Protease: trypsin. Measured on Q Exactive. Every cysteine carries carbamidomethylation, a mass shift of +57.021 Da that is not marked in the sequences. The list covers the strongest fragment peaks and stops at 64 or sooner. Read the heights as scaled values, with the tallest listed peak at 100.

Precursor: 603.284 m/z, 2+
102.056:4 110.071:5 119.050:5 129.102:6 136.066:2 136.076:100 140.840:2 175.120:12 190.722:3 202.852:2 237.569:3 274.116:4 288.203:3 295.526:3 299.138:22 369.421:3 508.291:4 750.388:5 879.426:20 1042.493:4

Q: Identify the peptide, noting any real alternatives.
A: YYENQGYIR (secure)

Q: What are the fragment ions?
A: immonium E 102.06, immonium Y 136.08, y1 175.12, y2 288.20, a2 299.14, y4 508.29, y6 750.39, y7 879.43, y8 1042.49

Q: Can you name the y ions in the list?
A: y1, y2, y4, y6, y7 and y8.

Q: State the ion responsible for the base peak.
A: Peak m/z 136.076 -> immonium Y: the immonium ion of tyrosine.

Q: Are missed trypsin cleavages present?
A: There are none.

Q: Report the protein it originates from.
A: Lipoprotein (HMPREF9195_00441, A0AA87TFQ0, Treponema medium), residues 247 to 255.